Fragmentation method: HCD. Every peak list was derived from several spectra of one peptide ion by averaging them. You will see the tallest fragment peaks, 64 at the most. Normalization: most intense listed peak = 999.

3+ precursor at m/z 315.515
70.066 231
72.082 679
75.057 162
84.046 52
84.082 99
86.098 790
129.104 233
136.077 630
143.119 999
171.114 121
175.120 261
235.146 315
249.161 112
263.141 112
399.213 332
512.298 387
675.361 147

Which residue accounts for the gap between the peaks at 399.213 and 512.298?
The separation is 113.085, consistent with leucine or isoleucine (L/I) at residue mass 113.084.

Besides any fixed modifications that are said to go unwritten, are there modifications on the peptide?
None to report.

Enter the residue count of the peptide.
8 residues in total.

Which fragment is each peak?
72.082 immonium V, 86.098 immonium L/I, 136.077 immonium Y, 143.119 a2, 171.114 b2, 175.120 y1, 235.146 int. VY-28, 263.141 int. VY, 399.213 y3, 512.298 y4, 675.361 y5

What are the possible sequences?
1) GIVYISHR [almost certain, 99%]